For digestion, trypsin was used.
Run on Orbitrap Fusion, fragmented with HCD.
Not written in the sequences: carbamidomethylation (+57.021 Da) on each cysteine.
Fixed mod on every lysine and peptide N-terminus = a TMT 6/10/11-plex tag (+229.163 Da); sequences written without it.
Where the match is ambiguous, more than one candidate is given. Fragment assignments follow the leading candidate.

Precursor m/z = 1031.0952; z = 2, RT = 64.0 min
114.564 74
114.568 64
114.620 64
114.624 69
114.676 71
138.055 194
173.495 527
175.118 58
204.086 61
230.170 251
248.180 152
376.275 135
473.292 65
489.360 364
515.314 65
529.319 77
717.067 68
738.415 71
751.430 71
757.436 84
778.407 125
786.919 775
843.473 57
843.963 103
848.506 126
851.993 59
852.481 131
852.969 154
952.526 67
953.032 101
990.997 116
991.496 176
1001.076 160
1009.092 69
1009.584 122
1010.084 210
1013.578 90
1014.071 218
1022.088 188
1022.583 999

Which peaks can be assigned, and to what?
230.170,whole tag
376.275,y1
489.360,y2
515.314,b2
757.436,b4
778.407,b11-NH3(2+)
786.919,b11(2+)
848.506,y5
851.993,y12(2+)
1022.088,parent-H2O(2+)
1022.583,parent-NH3(2+)

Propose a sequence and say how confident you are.
  ERLEAQTRPFDLK [very strong, 99%]

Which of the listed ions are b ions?
b2, b4 and b11.

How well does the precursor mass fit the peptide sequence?
The calculated m/z equals 1031.0965; accordingly, the error equals -1.2 ppm.